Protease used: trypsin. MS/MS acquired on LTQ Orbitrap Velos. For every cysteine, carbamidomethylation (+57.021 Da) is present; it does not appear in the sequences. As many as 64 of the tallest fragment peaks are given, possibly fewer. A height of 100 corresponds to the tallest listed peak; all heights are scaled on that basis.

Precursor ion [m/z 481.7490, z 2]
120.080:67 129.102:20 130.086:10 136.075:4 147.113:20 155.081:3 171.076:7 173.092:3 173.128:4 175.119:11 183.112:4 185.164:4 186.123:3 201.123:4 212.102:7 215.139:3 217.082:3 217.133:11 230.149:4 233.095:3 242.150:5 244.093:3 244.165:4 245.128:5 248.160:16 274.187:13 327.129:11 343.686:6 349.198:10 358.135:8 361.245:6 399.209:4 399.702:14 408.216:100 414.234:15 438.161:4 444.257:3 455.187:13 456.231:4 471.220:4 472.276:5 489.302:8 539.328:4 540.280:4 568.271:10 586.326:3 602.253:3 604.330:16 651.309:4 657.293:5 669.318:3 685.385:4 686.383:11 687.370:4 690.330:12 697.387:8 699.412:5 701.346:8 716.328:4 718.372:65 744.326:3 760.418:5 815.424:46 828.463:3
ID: FPNDQLTK
Conf.: confident
Calculated mass: 961.4869 Da
Intensity explained: 72%
Bonds covered: 7 of 7
Order not shown by the fragments: none
What each peak is: y(7)++ (408.216) | imm(F) (120.080) | y(6) (718.372) | y(7) (815.424) | y(1) (147.113) | y(1)-H2O (129.102) | y(5) (604.330) | y(2) (248.160) | y(7)-NH3++ (399.702) | internal-PNDQ (455.187) | internal-PND (327.129) | a(2) (217.133) | y(1)-NH3 (130.086) | internal-PNDQL (568.271) | internal-NDQ (358.135) | y(4) (489.302) | y(6)-NH3 (701.346) | internal-PN (212.102) | y(3) (361.245) | internal-QL (242.150) | b(2) (245.128) | y(4)-NH3 (472.276) | internal-NDQL (471.220) | y(7)-H2O++ (399.209) | y(2)-H2O (230.149) | internal-DQ (244.093) | b(5) (602.253) | internal-PNDQLT (669.318) | internal-LT (215.139)